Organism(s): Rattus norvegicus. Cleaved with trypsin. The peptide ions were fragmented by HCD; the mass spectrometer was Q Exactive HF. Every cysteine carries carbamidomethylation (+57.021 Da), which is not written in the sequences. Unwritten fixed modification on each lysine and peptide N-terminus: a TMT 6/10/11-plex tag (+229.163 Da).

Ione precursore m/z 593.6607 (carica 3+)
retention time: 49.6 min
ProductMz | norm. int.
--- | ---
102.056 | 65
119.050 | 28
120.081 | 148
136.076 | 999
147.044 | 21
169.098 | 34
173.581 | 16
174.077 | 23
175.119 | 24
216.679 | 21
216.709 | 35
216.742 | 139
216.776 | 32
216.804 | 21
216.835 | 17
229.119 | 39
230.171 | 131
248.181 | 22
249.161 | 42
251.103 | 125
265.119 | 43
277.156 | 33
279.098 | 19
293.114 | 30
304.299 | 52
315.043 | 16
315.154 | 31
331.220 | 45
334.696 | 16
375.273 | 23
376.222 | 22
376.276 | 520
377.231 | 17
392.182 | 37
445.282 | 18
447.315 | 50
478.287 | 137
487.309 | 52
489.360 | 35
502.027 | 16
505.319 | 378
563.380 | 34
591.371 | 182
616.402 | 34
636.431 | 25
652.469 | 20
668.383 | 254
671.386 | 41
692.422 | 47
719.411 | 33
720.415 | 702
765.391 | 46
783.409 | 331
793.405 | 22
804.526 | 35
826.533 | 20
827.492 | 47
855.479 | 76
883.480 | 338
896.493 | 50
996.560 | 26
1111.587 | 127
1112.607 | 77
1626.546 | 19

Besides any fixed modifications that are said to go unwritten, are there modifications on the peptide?
None to report.

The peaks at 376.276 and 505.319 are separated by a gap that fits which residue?
Gap: 129.043 | Match: glutamate (E) | Residue mass: 129.043

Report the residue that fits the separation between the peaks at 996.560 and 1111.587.
The residue matching the gap of 115.027 is aspartate (D), residue mass 115.027.

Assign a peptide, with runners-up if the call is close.
TFLEYLDYEK
Est. probability: 99%

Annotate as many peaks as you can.
Imm-E (102.06), Imm-F (120.08), Imm-Y (136.08), internal LD (229.12), cleaved tag (230.17), internal YL-CO (249.16), internal DY-CO (251.10), internal EY-CO (265.12), internal YL (277.16), internal DY (279.10), internal EY (293.11), b1+ (331.22), y3++ (334.70), y1+ (376.28), internal YLD (392.18), b2+ (478.29), y2-H2O+ (487.31), y2+ (505.32), a3+ (563.38), b3+ (591.37), y3+ (668.38), a4+ (692.42), b4+ (720.42), y4+ (783.41), a5+ (855.48), b5+ (883.48), y5+ (896.49), b6+ (996.56), b7+ (1111.59)